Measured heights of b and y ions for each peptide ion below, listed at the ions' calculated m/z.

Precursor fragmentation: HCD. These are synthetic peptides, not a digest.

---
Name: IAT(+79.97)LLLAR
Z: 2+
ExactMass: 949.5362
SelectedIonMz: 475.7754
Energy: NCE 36
mass_to_charge: [175.119,185.128,236.666,246.156,293.208,359.240,366.142,472.324,585.408]
i: [330,230,20,200,10,589,100,999,549]
annotation: ["y1","b2","y4^2","y2","y5^2","y3","b3","y4","y5"]

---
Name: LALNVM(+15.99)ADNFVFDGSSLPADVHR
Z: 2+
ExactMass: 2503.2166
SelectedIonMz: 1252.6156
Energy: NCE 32
mass_to_charge: [175.119,185.128,298.213,312.178,411.246,412.255,511.324,526.273,597.310,658.359,694.363,700.352,729.396,807.447,844.423,894.479,958.466,981.511,997.457,1038.533,1104.013,1105.535,1153.560,1160.555,1204.603,1300.628,1399.696,1546.765,1660.808,1775.835,1846.872,1993.907]
i: [210,140,60,190,440,210,130,100,50,60,999,10,30,130,40,150,50,80,20,629,10,80,240,20,30,490,240,100,100,70,80,10]
annotation: ["y1","b2","b3","y2","y3","b4","b5","y4","y5","b6","y6","y13^2","b7","y7","b8","y8","b9","y9","y18^2","y10","y20^2","b10","y11","y21^2","b11","y12","y13","y14","y15","y16","y17","y18"]

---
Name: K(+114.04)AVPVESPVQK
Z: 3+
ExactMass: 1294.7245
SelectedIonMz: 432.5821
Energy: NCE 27
mass_to_charge: [147.113,236.150,255.655,275.171,279.666,314.182,369.711,374.240,413.251,442.248,471.293,510.303,558.325,609.372,687.367,738.414,786.436,825.446,883.488]
i: [60,170,100,150,70,240,20,70,999,380,450,450,529,460,639,140,130,30,210]
annotation: ["y1","y4^2","b4^2","y2","y5^2","b2","b6^2","y3","b3","y8^2","y4","b4","y5","b5","y6","b6","y7","b7","y8"]

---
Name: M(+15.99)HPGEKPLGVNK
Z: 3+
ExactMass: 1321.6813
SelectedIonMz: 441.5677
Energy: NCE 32
mass_to_charge: [147.113,261.156,285.102,314.195,360.224,378.242,382.154,397.187,417.246,439.176,471.274,519.801,530.330,531.774,568.218,588.330,627.382,696.313,755.477,884.520,941.541]
i: [150,260,579,450,50,30,20,40,430,40,70,999,260,10,180,30,629,80,60,20,110]
annotation: ["y1","y2","b2","y6^2","y3","y7^2","b3","b7^2","y4","b4","y9^2","y10^2","y5","b10^2","b5","y11^2","y6","b6","y7","y8","y9"]